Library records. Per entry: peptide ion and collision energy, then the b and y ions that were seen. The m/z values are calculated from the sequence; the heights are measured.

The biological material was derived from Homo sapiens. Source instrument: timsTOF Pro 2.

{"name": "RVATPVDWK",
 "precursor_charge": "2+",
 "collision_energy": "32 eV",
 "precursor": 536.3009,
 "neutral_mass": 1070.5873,
 "mzs": [333.192,428.262,448.219,624.383,644.340,739.410,925.489],
 "intensities": [31.7,12.0,14.9,13.7,12.4,100.0,9.2],
 "label": ["y2+","b4+","y3+","b6+","y5+","b7+","b8+"]}

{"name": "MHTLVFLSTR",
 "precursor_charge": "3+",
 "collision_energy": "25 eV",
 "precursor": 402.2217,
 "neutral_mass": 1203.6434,
 "mzs": [269.107,361.713,363.199,370.154,476.283,582.307,623.351,729.375,936.551],
 "intensities": [89.2,10.8,86.8,68.7,66.3,100.0,56.6,79.5,10.8],
 "label": ["b2+","y6++","y3+","b3+","y4+","b5+","y5+","b6+","y8+"]}

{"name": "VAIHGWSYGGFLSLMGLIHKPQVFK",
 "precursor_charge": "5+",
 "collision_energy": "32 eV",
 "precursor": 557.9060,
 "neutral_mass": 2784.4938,
 "mzs": [294.181,393.250,478.277,521.308,583.856,618.361,649.376,688.343,746.456,751.389,805.976,883.515,971.473,996.599,1020.530,1028.495,1109.683,1175.563],
 "intensities": [100.0,89.9,82.0,56.2,11.2,23.6,87.6,65.2,23.6,66.3,54.0,100.0,23.6,44.9,61.8,41.6,51.7,52.8],
 "label": ["y2+","y3+","b5+","y4+","y10++","y5+","y11++","b13++","y6+","b7+","y14++","y7+","b9+","y8+","b19++","b10+","y9+","b11+"]}

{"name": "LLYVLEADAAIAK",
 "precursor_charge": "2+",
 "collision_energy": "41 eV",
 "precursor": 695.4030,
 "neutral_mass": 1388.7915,
 "mzs": [331.234,390.239,402.271,473.308,489.307,588.335,659.372,788.415,901.499,1000.567,1163.631],
 "intensities": [3.5,43.9,25.5,30.2,19.6,16.5,35.3,35.7,100.0,29.8,20.8],
 "label": ["y3+","b3+","y4+","y5+","b4+","y6+","y7+","y8+","y9+","y10+","y11+"]}

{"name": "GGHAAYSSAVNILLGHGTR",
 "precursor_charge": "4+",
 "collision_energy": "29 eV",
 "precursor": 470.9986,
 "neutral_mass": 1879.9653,
 "mzs": [252.109,323.146,333.188,377.222,394.183,470.247,490.785,527.268,557.247,640.353,753.437,802.348,866.521,901.416,980.564],
 "intensities": [42.7,100.0,19.1,42.1,46.1,73.0,47.8,96.0,23.6,85.9,98.3,29.2,28.7,21.9,59.6],
 "label": ["b3+","b4+","y3+","y7++","b5+","y4+","y9++","y5+","b6+","y6+","y7+","b9+","y8+","b10+","y9+"]}

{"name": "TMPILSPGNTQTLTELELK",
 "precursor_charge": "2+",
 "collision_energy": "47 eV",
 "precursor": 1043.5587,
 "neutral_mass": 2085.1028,
 "mzs": [330.148,389.239,443.232,502.324,556.316,643.348,732.414,740.401,797.423,845.498,911.466,946.546,1012.513,1140.572,1175.652,1289.695,1354.703,1443.769,1455.751,1530.801],
 "intensities": [100.0,94.7,27.2,80.7,34.2,88.6,65.8,74.6,56.2,7.9,86.0,31.6,39.5,54.4,36.8,19.3,39.5,25.4,47.4,87.7],
 "label": ["b3+","y3+","b4+","y4+","b5+","b6+","y6+","b7+","b8+","y7+","b9+","y8+","b10+","b11+","y10+","y11+","b13+","y13+","b14+","y14+"]}

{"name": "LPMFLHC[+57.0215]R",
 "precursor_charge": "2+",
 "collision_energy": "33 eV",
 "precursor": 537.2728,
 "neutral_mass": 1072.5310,
 "mzs": [335.150,342.185,472.209,489.253,585.293,732.361,863.401,960.454],
 "intensities": [50.4,36.2,38.8,40.6,42.8,100.0,82.1,33.0],
 "label": ["y2+","b3+","y3+","b4+","y4+","y5+","y6+","y7+"]}

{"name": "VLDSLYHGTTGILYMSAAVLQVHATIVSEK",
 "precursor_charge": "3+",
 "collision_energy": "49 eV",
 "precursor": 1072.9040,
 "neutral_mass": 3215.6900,
 "mzs": [363.187,374.216,415.219,443.227,462.256,492.280,528.303,556.309,612.851,629.327,662.385,676.388,685.869,691.366,747.425,767.401,828.425,842.459,876.437,884.484,947.474,980.532,983.552,986.494,997.009,1144.563,1167.114,1224.695,1263.673,1323.763,1370.731,1394.800,1401.747,1427.762,1502.776,1533.795,1535.800,1683.910],
 "intensities": [78.3,75.0,59.2,49.3,75.6,38.2,32.9,65.1,92.1,57.9,27.6,48.7,51.3,36.2,52.0,59.9,64.5,48.7,36.2,90.1,77.0,29.6,35.5,40.1,61.9,100.0,31.6,13.8,78.3,13.2,52.0,30.9,44.1,77.6,5.9,24.3,33.5,28.3],
 "label": ["y3+","y7++","b4+","b8++","y4+","y9++","b5+","y10++","y11++","b12++","y12++","y6+","b13++","b6+","y7+","b14++","b7+","y16++","b16++","y8+","b18++","y18++","y9+","b9+","b19++","b11+","b22++","y11+","y24++","y12+","b13+","y13+","y26++","b27++","y28++","b14+","b29++","y16+"]}

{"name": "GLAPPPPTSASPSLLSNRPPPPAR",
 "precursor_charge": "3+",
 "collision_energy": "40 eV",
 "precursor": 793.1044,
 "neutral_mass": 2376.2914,
 "mzs": [436.255,537.314,630.361,634.367,701.402,780.436,823.952,874.476,923.003,971.529,1020.055,1068.582],
 "intensities": [69.2,45.5,31.8,38.4,34.4,43.4,47.5,10.6,50.5,96.5,100.0,40.4],
 "label": ["b5+","y5+","b7+","y6+","y13++","y15++","y16++","y17++","y18++","y19++","y20++","y21++"]}

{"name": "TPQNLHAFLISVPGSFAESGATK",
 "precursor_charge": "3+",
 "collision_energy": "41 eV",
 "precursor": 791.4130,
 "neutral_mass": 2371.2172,
 "mzs": [332.169,376.219,381.698,441.209,449.219,455.233,463.251,511.775,526.256,554.293,568.317,575.791,592.294,611.833,661.367,663.331,691.352,762.389,781.920,810.399,897.431,909.458,909.973,954.453,955.494,966.515,1022.542,1023.536,1051.505,1135.626,1150.574,1222.658,1237.606,1321.726,1350.690],
 "intensities": [59.9,40.5,100.0,8.4,45.6,49.4,35.0,73.4,99.6,35.0,40.5,50.6,44.3,44.7,41.4,41.8,42.6,25.7,53.6,23.6,38.0,16.9,38.0,47.7,8.0,3.8,22.4,57.4,85.6,33.8,21.9,3.8,16.9,8.9,21.5],
 "label": ["y7++","y4+","b7++","b4+","y9++","b8++","y5+","b9++","y11++","b5+","b10++","y12++","y6+","b11++","b12++","y7+","b6+","b7+","b15++","y8+","y9+","b8+","y18++","y10+","b18++","y19++","b9+","y20++","y11+","b10+","y12+","b11+","y13+","b12+","y14+"]}

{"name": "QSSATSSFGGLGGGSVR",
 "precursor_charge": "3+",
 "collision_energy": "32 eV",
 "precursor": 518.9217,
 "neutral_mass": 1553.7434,
 "mzs": [274.187,303.130,374.167,475.215,475.262,532.284,645.368,649.279,702.389,759.411,796.347,906.479,910.390],
 "intensities": [34.5,24.2,30.1,28.7,76.2,100.0,64.6,24.2,52.9,74.5,4.0,35.0,32.7],
 "label": ["y2+","b3+","b4+","b5+","y5+","y6+","y7+","b7+","y8+","y9+","b8+","y10+","b10+"]}

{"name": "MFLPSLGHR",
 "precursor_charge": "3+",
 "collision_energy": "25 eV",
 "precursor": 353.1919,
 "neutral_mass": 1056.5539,
 "mzs": [279.116,333.688,369.199,392.200,482.283,569.315,666.368,779.452,883.449],
 "intensities": [80.0,100.0,90.0,65.8,52.5,80.0,87.5,15.8,7.5],
 "label": ["b2+","y6++","y3+","b3+","y4+","y5+","y6+","y7+","b8+"]}

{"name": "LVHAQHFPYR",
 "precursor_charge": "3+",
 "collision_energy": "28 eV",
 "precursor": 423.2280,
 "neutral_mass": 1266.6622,
 "mzs": [275.161,421.256,435.235,459.733,528.262,547.283,549.314,577.796,582.303,686.373,719.362,847.421,918.458],
 "intensities": [72.3,55.4,50.6,66.8,84.3,36.7,37.4,48.8,100.0,41.6,65.7,46.4,48.2],
 "label": ["b5++","b4+","y3+","y7++","y8++","b9++","b5+","y9++","y4+","b6+","y5+","y6+","y7+"]}